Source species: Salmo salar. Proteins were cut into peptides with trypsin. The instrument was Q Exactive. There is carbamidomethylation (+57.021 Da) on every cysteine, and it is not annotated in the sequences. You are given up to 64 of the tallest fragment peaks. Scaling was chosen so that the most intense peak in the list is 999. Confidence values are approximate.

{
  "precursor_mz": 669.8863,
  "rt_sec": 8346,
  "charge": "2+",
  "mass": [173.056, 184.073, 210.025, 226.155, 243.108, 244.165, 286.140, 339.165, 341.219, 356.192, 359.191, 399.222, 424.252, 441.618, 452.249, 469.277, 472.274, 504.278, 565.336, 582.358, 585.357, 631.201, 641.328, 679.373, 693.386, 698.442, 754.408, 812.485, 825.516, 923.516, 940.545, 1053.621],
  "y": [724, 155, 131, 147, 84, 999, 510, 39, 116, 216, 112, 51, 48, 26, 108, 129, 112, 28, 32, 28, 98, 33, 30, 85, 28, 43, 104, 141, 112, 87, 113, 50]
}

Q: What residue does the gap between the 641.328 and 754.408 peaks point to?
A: The step is 113.080; leucine or isoleucine (L/I) has residue mass 113.084 and matches it.

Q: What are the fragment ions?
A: 244.165 [y2+], 359.191 [y3+], 472.274 [y4+], 585.357 [y5+], 698.442 [y6+], 812.485 [y7+], 940.545 [y8+], 1053.621 [y9+], 173.056 [b1+], 286.140 [b2+], 399.222 [b3+], 641.328 [b5+], 754.408 [b6+], 226.155 [y2-H2O+], 923.516 [y8-NH3+], 243.108 [int QN], 341.219 [int NLI], 356.192 [int LQN], 469.277 [int LLQN]

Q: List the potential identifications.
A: [Carbamyl]-ELLQNLILDPK
How sure: 0.90

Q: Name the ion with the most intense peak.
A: The ion y2+ accounts for m/z 244.165: the last 2 residues (PK), charge 1+.

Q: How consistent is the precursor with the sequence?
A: theoretical_mz=669.8850; error=+1.9 ppm.

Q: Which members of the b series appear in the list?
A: b1, b2, b3, b5 and b6.